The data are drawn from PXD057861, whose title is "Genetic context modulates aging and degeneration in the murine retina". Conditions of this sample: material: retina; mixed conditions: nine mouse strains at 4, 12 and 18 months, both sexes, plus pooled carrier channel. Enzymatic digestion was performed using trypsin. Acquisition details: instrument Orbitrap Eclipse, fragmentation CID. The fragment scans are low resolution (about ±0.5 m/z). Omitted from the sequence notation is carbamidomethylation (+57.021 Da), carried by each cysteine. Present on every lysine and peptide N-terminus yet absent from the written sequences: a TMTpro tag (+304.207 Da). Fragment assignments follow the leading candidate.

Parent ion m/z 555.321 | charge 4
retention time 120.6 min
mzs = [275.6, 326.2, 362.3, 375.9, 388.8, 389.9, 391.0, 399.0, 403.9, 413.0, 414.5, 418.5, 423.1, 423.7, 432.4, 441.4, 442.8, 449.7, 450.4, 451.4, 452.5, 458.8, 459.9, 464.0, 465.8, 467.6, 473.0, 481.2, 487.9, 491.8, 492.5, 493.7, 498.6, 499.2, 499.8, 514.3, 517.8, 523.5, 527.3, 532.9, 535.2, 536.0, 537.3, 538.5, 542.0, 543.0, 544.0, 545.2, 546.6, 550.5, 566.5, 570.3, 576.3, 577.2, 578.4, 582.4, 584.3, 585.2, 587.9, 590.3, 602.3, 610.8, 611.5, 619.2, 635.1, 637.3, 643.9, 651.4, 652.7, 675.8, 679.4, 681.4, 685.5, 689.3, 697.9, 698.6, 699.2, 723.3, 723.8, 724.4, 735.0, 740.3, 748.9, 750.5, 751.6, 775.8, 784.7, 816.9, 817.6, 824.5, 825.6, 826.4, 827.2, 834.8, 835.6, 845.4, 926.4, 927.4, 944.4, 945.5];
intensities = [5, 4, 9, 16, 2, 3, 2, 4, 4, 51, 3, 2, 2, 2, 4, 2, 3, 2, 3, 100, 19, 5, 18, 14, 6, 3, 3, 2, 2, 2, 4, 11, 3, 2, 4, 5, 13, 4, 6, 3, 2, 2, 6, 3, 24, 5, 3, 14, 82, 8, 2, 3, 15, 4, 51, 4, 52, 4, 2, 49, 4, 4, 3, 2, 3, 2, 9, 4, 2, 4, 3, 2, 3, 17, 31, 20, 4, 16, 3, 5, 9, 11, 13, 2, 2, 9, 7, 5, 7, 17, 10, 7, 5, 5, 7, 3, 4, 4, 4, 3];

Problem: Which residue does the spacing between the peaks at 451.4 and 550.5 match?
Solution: Subtraction gives 99.1, which matches the residue mass of valine (V) (99.1).

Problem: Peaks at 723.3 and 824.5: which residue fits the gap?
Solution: That is a gap of 101.2, so it matches threonine (T) (residue mass 101.0).

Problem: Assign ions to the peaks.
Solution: 451.4 (y1), 550.5 (y2), 651.4 (y3), 697.9 (y10++), 576.3 (b3), 723.3 (b4), 824.5 (b5), 413.0 (b5++), 748.9 (b11++ or y11++), 452.5 (y1 iso1), 577.2 (b3 iso1), 825.6 (b5 iso1)

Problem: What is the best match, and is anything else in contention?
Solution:
- TGLFTPDLAFEATVK [99%]

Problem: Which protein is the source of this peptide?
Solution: Isoform 3 of Dynamin-1 (Dnm1, P39053-3), residues 400 to 414; it is shared, with other genes numbering 1.

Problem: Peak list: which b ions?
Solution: b3, b4 and b5.